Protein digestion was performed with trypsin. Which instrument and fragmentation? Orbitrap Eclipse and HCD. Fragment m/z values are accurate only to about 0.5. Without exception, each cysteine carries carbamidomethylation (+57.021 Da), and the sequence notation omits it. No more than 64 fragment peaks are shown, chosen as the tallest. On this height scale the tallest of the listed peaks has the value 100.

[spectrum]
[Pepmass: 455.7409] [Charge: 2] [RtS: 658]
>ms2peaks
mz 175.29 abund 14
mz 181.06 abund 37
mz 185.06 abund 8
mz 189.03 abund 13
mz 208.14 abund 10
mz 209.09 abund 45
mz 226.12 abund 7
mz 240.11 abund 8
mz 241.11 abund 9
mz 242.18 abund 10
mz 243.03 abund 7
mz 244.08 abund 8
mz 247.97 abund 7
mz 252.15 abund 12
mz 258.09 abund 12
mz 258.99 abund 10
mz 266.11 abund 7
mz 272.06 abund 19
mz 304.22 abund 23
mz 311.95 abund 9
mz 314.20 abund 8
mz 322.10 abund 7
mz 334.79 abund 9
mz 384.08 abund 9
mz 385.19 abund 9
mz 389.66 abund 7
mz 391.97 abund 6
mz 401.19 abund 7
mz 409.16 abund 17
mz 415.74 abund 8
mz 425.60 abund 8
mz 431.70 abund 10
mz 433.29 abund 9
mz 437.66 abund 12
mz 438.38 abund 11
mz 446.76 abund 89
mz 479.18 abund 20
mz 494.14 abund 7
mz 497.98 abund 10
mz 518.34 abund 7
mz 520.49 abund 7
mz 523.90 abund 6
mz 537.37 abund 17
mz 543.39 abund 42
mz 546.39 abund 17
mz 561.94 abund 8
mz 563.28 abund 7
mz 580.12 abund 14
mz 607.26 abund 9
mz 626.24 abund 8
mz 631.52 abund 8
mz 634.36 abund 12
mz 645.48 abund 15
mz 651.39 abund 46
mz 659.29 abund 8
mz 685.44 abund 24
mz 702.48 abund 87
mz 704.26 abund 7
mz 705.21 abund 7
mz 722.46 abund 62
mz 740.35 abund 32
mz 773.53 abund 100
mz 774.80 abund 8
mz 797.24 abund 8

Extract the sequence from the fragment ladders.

A neutral mass of 909.467 Da follows from the precursor at m/z 455.7409 with charge 2+.

y ladder, read from the C-terminal end, beginning with water plus a proton (19.018):
y1 175.29: +156.27 = R
y2 304.22: +128.93 = E
y3 433.29: +129.07 = E
y4 546.39: +113.10 = L/I
y5 645.48: +99.09 = V
y6 702.48: +57.00 = G
y7 773.53: +71.05 = A
From: last y ion; to: whole peptide (MH+); difference: 136.94 = H

b series, N-terminal residue first, counted from a proton (1.007):
b2 209.09: +208.08 = a gap, perhaps A + H
b3 266.11: +57.02 = G

Answer: the peptide is HAGVLEER, with calculated mass 909.467 Da. The masses do not tell L from I, so that choice is not read from the ladders.

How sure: 99%
Fragment assignments:
ion	m/z
y1	175.29
y2	304.22
y3	433.29
y4	546.39
y5	645.48
y6	702.48
y7	773.53
b2	209.09
b3	266.11
y6-NH3	685.44
a2	181.06
prec-H2O++	446.76